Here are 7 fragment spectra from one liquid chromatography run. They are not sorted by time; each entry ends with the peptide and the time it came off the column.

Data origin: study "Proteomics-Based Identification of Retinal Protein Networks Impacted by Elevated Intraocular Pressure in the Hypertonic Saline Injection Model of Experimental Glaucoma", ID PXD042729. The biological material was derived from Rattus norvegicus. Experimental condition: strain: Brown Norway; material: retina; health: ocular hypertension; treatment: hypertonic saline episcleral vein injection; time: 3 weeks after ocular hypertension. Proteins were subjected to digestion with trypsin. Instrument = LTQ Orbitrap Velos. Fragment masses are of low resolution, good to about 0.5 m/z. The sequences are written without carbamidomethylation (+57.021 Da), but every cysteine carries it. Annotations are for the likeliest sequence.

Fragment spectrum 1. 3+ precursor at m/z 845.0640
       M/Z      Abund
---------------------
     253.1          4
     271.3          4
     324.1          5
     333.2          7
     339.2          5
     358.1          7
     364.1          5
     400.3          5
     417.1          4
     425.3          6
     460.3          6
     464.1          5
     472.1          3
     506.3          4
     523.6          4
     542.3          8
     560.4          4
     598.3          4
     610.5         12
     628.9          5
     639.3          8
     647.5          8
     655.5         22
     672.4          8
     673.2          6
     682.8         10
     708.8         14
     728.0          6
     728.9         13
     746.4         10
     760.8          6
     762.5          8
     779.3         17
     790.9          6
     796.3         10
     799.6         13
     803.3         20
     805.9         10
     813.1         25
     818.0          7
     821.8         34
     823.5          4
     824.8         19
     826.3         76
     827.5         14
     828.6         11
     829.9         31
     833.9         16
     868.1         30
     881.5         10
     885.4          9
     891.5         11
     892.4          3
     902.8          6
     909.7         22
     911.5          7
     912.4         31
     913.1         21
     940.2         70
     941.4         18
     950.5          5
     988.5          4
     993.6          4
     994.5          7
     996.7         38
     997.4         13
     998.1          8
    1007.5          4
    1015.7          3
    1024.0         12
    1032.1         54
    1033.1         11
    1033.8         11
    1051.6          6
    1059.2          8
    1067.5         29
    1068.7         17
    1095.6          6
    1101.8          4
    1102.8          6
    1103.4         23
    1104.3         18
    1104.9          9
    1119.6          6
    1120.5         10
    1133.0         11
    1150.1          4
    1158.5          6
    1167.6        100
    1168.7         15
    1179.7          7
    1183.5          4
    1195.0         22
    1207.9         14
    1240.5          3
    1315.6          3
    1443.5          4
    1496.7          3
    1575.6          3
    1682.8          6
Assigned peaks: 1167.6 [y22^2]; 940.2 [y17^2]; 1032.1 [y19^2]; 996.7 [y18^2]; 821.8 [b17^2 or y23^3]; 868.1 [y15^2]; 1067.5 [y20^2]; 813.1 [b17-H2O^2]; 1103.4 [y21^2]; 655.5 [b7 or b14-H2O^2]; 799.6 [y14^2 or b9]; 891.5 [y7]; 1120.5 [b22-H2O^2]; 762.5 [y6]; 542.3 [b6]; 647.5 [y11^2]; 911.5 [y16^2]; 1119.6 [y9]; 950.5 [b19^2]; 560.4 [y9^2]; 993.6 [b11]; 1240.5 [b13]; 892.4 [y7 iso1]
Leading candidate: AKEAAALGSHGSCSSEVEKETQEK, probability 0.99
Retention time: 9.7 min

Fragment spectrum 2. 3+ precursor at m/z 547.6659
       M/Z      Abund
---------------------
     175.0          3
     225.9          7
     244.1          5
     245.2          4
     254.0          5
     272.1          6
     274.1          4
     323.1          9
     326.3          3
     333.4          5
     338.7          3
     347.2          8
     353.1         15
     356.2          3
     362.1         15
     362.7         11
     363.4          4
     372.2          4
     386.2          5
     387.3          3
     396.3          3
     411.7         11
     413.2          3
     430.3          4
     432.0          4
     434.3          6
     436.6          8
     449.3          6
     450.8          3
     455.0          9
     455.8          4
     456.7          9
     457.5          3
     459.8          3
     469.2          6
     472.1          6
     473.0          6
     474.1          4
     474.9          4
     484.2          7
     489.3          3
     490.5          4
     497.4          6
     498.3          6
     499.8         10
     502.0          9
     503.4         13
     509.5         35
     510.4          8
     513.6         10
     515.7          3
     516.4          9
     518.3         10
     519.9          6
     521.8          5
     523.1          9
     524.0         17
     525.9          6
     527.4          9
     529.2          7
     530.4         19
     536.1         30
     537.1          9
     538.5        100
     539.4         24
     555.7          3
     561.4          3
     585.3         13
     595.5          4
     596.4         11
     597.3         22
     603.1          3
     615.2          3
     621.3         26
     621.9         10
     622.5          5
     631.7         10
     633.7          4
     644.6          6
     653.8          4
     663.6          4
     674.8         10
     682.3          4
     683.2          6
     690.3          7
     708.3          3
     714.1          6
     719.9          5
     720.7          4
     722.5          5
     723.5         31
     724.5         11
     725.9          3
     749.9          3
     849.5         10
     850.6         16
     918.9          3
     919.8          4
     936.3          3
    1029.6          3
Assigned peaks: 723.5 [y6]; 621.3 [y11^2 or b12^2]; 596.4 [b6]; 724.5 [y6 iso1]; 244.1 [a3]; 175.0 [y1]
Leading candidate: LSAKPVPPKPEPKPR, probability 0.99
Retention time: 7.3 min

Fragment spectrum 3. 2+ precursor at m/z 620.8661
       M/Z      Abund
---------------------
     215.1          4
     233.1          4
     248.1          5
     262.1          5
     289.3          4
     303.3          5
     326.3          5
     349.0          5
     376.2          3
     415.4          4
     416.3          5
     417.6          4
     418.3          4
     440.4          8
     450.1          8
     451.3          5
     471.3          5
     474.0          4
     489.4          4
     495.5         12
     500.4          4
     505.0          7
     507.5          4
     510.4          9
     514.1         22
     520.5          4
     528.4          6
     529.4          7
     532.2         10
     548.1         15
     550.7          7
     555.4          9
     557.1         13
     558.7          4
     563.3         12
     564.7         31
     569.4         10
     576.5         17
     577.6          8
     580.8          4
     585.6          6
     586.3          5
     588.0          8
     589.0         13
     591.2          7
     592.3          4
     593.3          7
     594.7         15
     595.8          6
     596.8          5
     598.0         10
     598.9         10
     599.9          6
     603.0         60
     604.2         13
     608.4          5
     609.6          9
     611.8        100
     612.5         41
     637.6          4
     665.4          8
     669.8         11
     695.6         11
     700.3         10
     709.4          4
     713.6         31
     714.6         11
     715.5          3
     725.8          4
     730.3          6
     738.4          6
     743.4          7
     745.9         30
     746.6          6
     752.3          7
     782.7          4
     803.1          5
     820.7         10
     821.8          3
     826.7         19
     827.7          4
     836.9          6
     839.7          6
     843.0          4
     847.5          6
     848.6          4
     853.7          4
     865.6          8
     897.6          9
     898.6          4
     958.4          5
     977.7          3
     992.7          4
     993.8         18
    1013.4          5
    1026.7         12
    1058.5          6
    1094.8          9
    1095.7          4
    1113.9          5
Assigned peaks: 611.8 [parent-H2O^2]; 564.7 [y10^2]; 713.6 [y6]; 514.1 [y9^2]; 826.7 [y7]; 993.8 [b9]; 576.5 [y5]; 548.1 [b10^2]; 1026.7 [y9]; 714.6 [y6 iso1]; 1094.8 [b10]; 897.6 [y8]; 555.4 [y10-H2O^2]; 510.4 [b5-H2O]; 865.6 [b8]; 665.4 [b6]; 577.6 [y5 iso1]; 528.4 [b5]; 847.5 [b8-H2O]; 326.3 [b3-H2O]; 489.4 [y4]; 827.7 [y7 iso1]; 898.6 [y8 iso1]; 1095.7 [b10 iso1]; 415.4 [b4]
Leading candidate: ITEALHSIKTK, probability 0.99
Retention time: 8.9 min

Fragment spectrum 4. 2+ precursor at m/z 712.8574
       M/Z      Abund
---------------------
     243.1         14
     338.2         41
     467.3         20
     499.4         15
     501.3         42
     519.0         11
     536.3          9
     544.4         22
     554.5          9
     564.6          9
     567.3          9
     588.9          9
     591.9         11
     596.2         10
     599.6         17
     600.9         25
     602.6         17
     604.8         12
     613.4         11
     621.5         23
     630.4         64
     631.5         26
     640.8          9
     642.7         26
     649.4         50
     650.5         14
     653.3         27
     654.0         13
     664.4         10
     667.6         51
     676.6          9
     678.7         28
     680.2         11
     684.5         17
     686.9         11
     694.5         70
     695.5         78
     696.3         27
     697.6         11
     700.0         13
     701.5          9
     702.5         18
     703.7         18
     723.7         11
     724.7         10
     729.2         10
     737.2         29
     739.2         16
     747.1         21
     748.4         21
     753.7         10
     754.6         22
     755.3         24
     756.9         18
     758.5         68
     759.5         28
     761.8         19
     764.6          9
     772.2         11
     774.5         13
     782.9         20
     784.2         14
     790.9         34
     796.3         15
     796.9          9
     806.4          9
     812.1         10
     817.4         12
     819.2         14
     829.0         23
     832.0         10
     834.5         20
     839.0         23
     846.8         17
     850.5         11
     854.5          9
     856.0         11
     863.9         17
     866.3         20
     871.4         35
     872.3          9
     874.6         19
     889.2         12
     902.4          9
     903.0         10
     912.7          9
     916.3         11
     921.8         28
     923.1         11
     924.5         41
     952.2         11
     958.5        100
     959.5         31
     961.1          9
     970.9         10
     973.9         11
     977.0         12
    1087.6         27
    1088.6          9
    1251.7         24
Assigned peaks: 958.5 [y7]; 758.5 [y5]; 630.4 [y4]; 649.4 [b6-H2O]; 501.3 [y3]; 338.2 [y2 or b3]; 924.5 [b8]; 871.4 [y6]; 959.5 [y7 iso1]; 759.5 [y5 iso1]; 1087.6 [y8 or b9]; 631.5 [y4 iso1]; 600.9 [y9^2]; 544.4 [y8^2]; 467.3 [b4]; 650.5 [b6-H2O iso1]; 854.5 [y6-NH3]; 872.3 [y6 iso1]
Leading candidate: [Gln->pyro-Glu]-QILESLQEYYR, probability 0.99
Retention time: 54.6 min

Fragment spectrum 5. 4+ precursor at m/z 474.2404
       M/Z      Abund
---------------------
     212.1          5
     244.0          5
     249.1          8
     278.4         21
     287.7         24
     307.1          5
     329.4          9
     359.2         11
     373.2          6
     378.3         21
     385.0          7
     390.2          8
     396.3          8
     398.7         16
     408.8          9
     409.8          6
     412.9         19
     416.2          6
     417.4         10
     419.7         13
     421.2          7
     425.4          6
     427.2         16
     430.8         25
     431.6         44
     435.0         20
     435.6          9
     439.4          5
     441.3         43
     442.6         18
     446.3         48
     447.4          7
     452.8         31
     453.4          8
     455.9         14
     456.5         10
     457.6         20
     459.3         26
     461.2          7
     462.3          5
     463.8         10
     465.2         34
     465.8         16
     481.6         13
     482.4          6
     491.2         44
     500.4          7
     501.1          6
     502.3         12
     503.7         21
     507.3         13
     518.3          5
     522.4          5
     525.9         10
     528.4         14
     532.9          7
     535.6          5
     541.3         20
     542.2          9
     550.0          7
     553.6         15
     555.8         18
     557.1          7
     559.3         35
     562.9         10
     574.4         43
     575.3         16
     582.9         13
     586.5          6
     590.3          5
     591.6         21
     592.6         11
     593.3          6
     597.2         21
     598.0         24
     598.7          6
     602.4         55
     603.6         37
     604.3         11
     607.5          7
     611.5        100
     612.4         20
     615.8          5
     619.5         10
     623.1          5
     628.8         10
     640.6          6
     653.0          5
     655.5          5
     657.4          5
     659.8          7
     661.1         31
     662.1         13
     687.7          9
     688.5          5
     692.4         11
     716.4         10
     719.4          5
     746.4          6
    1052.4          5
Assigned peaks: 611.5 [b11^2]; 602.4 [b11-H2O^2]; 446.3 [y4]; 574.4 [y5]; 441.3 [b12^3]; 465.2 [y13^3]; 661.1 [b12^2]; 287.7 [y5^2]; 597.2 [y11^2]; 575.3 [y5 iso1]; 359.2 [a3]; 447.4 [y4 iso1]; 501.1 [b4]
Leading candidate: TRENAEKFASSVQGDVR, probability 0.95
Retention time: 16.2 min

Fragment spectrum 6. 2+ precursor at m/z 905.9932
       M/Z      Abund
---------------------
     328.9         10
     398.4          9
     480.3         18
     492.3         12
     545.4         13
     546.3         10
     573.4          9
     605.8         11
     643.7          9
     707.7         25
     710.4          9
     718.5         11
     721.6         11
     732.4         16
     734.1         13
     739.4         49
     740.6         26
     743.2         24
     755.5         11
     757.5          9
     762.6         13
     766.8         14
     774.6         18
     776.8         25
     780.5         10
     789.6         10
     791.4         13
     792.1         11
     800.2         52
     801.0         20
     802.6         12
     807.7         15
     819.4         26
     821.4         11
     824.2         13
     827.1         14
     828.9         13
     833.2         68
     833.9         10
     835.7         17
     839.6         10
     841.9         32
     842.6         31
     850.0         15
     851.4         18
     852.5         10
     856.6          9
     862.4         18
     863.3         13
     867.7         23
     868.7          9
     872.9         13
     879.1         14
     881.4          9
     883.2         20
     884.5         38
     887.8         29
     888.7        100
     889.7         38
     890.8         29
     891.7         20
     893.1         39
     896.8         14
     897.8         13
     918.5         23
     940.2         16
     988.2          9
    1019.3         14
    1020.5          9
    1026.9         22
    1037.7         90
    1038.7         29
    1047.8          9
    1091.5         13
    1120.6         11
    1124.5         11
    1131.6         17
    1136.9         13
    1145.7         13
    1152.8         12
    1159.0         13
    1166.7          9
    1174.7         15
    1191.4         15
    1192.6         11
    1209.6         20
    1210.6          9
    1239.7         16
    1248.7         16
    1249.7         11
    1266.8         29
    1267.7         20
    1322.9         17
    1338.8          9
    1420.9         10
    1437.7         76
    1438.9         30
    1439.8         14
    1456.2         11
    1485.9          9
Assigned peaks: 1037.7 [y9]; 1437.7 [b13]; 833.2 [b15^2]; 800.2 [y14^2]; 739.4 [y6]; 1438.9 [b13 iso1]; 1038.7 [y9 iso1]; 1266.8 [y11]; 740.6 [y6 iso1]; 707.7 [y12^2]; 867.7 [y7]; 1209.6 [b11]; 1267.7 [y11 iso1]; 774.6 [b7]; 1322.9 [b12]; 545.4 [b5]; 1152.8 [y10]; 1420.9 [b13-NH3]; 868.7 [y7 iso1]; 856.6 [y15^2]; 757.5 [b7-NH3]; 398.4 [b4]; 1210.6 [b11 iso1]
Leading candidate: VINAFNDGLKHLDNLK, probability 0.99
Retention time: 30.9 min

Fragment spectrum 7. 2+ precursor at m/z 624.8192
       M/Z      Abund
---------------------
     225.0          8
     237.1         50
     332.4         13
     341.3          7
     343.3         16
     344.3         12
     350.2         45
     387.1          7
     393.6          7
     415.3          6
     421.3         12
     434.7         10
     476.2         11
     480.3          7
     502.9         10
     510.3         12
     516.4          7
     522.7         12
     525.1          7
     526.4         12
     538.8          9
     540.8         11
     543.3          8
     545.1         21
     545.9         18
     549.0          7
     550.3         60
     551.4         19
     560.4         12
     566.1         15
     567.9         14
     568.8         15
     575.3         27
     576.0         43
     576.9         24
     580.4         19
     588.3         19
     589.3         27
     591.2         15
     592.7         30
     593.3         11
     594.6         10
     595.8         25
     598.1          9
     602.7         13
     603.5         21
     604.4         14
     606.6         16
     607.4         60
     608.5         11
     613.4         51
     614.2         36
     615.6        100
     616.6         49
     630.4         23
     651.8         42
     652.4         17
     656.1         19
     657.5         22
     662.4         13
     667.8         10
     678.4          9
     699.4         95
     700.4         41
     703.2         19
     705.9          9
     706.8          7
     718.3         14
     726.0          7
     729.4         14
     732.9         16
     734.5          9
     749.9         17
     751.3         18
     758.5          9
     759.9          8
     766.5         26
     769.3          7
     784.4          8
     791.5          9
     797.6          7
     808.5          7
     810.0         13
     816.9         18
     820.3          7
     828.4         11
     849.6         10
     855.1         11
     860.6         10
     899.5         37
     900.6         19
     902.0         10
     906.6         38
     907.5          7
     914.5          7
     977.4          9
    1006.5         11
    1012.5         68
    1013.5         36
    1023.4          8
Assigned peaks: 615.6 [parent-H2O^2]; 699.4 [y7]; 1012.5 [y10]; 550.3 [b5]; 237.1 [b2]; 350.2 [b3]; 700.4 [y7 iso1]; 899.5 [y9]; 1013.5 [y10 iso1]; 575.3 [y11^2]; 551.4 [b5 iso1]; 900.6 [y9 iso1]; 343.3 [y3]; 421.3 [b4]; 828.4 [y8]; 791.5 [b8]; 734.5 [b7]; 341.3 [y7-H2O^2]
Leading candidate: VHLAEPSGDPAR, probability 0.99
Retention time: 11.2 min